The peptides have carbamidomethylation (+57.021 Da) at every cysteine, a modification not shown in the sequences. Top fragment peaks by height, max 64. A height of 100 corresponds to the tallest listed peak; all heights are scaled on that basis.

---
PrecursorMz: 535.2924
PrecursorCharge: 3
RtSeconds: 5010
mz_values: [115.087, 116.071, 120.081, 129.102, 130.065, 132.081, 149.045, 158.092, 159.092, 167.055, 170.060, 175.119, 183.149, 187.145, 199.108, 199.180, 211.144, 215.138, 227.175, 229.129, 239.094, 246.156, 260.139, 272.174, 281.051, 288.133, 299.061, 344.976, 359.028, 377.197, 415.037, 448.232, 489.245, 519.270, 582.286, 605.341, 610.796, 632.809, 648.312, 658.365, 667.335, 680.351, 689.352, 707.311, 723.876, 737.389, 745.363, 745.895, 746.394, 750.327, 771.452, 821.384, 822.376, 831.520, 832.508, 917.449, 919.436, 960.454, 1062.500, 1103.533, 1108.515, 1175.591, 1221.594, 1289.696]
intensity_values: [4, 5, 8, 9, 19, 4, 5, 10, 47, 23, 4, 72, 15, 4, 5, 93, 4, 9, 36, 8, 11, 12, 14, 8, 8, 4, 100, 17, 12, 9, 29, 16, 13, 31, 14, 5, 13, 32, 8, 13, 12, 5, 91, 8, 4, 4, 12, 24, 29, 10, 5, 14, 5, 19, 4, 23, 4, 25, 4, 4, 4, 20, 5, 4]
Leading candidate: no peptide assigned
Observed mass: 1602.855 Da

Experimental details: The sample material stems from Hyphomicrobium sp. MC8b. Conditions of this sample: strain: MC8b; material: cells; medium: mineral minimal medium; time: exponential phase; genome: PRJEB40967. Digested with trypsin. The peptides were measured on Q Exactive HF.